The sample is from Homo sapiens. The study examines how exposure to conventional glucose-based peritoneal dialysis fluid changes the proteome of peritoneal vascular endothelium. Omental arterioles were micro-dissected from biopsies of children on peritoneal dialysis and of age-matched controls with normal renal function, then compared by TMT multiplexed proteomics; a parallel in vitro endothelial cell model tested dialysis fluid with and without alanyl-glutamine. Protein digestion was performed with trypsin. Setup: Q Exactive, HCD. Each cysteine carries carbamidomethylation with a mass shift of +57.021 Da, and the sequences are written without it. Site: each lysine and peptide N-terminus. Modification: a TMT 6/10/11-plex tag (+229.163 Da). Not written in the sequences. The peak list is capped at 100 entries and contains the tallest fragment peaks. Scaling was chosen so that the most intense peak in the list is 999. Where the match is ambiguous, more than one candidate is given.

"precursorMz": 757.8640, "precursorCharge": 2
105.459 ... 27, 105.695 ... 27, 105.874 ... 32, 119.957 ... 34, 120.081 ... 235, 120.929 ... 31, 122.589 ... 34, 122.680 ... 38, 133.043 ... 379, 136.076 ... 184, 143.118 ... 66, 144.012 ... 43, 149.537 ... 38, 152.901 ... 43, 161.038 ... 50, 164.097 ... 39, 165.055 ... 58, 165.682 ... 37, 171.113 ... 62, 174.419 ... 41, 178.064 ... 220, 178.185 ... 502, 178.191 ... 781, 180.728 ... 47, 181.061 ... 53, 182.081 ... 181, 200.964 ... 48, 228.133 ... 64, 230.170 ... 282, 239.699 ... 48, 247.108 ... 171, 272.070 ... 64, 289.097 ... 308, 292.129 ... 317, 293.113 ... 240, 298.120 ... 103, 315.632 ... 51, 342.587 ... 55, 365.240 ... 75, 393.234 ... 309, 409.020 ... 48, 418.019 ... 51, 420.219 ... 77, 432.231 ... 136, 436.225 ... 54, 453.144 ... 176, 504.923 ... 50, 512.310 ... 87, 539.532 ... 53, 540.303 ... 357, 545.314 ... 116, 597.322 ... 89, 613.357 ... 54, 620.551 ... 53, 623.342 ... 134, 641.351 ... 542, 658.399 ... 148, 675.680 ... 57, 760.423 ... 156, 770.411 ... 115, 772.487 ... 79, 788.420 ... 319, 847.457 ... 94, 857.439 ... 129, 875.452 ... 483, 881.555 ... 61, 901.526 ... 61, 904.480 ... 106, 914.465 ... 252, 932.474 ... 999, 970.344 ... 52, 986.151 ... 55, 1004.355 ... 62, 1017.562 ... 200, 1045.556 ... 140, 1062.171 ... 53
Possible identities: {"YFTFSGICQY": "99%"}
Mods: only the fixed ones; Molecular formula: C69[13C]4H100N13[15N]O19S; Theoretical neutral mass: 1513.7114 Da; Error: +1.3 ppm; Explained intensity: 63%; Bond coverage: 8 of 9; Specificity: one end was not made by the enzyme
Fragment matches: 120.08: Imm-F; 133.04: Imm-C(cam); 136.08: Imm-Y; 143.12: internal GI-CO; 171.11: internal GI; 182.08: y1; 230.17: whole tag; 289.10: internal CQ; 292.13: y2-H2O; 293.11: y2-NH3; 365.24: a1; 393.23: b1; 453.14: y3-NH3; 512.31: a2; 540.30: b2; 613.36: a3; 623.34: b3-H2O; 641.35: b3; 760.42: a4; 770.41: b4-H2O; 788.42: b4; 847.46: a5; 857.44: b5-H2O; 875.45: b5; 904.48: a6; 914.47: b6-H2O; 932.47: b6; 1017.56: a7; 1045.56: b7